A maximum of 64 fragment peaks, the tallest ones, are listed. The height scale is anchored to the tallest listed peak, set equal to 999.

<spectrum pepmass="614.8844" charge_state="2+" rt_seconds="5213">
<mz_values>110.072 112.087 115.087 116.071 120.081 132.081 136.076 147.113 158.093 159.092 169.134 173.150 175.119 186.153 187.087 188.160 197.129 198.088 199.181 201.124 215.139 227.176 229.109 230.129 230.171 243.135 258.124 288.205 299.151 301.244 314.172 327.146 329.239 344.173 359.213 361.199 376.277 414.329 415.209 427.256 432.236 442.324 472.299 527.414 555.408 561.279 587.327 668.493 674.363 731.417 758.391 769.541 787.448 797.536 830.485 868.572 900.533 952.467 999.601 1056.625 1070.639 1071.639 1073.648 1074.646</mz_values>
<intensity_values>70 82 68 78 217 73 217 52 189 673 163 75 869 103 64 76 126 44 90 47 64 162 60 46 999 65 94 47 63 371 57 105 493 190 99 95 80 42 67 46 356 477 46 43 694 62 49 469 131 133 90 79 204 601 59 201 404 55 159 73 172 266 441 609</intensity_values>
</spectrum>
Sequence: [TMT6plex]-VLLLEAWR
Est. probability: 0.99
Modified residues: a TMT 6/10/11-plex tag on the N-terminus
Molecular formula: C56[13C]4H98N13[15N]O13
Calculated mass: 1227.7542 Da
Bonds covered: 7 of 7
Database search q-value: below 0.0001
Observed mass: 1227.754 Da
Order not fixed by the main ion series: none
Marked peaks: 175.12 -> y1; 361.20 -> y2; 432.24 -> y3; 561.28 -> y4; 674.36 -> y5; 787.45 -> y6; 900.53 -> y7; 329.24 -> b1; 442.32 -> b2; 555.41 -> b3; 668.49 -> b4; 797.54 -> b5; 868.57 -> b6; 158.09 -> y1-NH3; 344.17 -> y2-NH3; 415.21 -> y3-NH3; 301.24 -> a1; 414.33 -> a2; 527.41 -> a3; 769.54 -> a5; 199.18 -> int(LL-CO); 215.14 -> int(LE-CO); 227.18 -> int(LL); 230.13 -> int(AW-CO); 243.14 -> int(LE); 258.12 -> int(AW); 314.17 -> int(LEA); 427.26 -> int(LLEA); 112.09 -> imm. R-NH3; 159.09 -> imm. W; 230.17 -> cleaved tag

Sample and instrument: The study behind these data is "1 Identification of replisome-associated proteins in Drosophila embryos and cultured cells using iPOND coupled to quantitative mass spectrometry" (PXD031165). The origin of the sample is Drosophila melanogaster. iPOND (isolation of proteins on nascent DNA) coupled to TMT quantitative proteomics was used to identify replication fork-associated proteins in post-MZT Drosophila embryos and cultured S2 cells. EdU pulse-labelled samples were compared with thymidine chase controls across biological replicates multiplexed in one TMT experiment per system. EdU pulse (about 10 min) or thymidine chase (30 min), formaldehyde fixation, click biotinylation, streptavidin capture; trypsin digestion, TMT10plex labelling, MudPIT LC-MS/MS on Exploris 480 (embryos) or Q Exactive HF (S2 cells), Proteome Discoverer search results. Experimental condition: extract: iPOND streptavidin pull-down of EdU-labelled nascent chromatin; multiplexed conditions: EdU pulse and thymidine chase replicates. The peptides come from proteins digested with trypsin. The technique used to fragment the peptides was HCD.